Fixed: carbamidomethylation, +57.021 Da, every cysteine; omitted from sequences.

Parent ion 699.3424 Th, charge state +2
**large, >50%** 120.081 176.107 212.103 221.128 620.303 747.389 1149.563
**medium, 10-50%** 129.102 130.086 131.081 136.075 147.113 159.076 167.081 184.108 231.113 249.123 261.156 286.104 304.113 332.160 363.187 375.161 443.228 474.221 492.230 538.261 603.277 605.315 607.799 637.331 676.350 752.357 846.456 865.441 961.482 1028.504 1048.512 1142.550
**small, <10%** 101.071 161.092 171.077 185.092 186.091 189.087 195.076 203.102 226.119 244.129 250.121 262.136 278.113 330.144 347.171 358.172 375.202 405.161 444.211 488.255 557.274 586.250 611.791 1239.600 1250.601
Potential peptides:
1. FTTSDVAAIETDK [firm]
Mods: none; Formula: C60H96N14O24; Monoisotopic mass: 1396.6722 Da; Precursor error: -1.4 ppm; Share of listed intensity explained: 52%; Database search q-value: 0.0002; Protein: Hexokinase-1 (Hk1, P17710); Taxon: Mus musculus
Ion assignments: 147.113 y_1, 262.136 y_2, 363.187 y_3, 492.230 y_4, 605.315 y_5, 676.350 y_6, 747.389 y_7, 846.456 y_8, 961.482 y_9, 1048.512 y_10, 1149.563 y_11, 1250.601 y_12, 249.123 b_2, 129.102 y_1-H2O, 130.086 y_1-NH3, 244.129 y_2-H2O, 474.221 y_4-H2O, 231.113 b_2-H2O, 332.160 b_3-H2O, 221.128 a_2, 161.092 internal TS-CO, 171.077 internal TS-H2O, 185.092 internal TT-H2O, 189.087 internal TS, 203.102 internal TT, 286.104 internal TSD-H2O, 304.113 internal TSD, 405.161 internal TTSD, 120.081 immonium F

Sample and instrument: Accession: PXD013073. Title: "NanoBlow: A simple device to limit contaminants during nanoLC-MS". Sample from Mus musculus. The study tests a simple gas-curtain device (NanoBlow) that keeps contaminant ions out of the mass spectrometer inlet during nanoLC-MS. A mouse brain tryptic digest was injected repeatedly at two peptide loads to follow contaminant build-up and peptide identifications over many injections. Sample conditions: material: brain tryptic digest; dose: 500 ng peptide injected. Enzymatic digestion was performed using trypsin. Instrument: Q Exactive (fragmentation by HCD).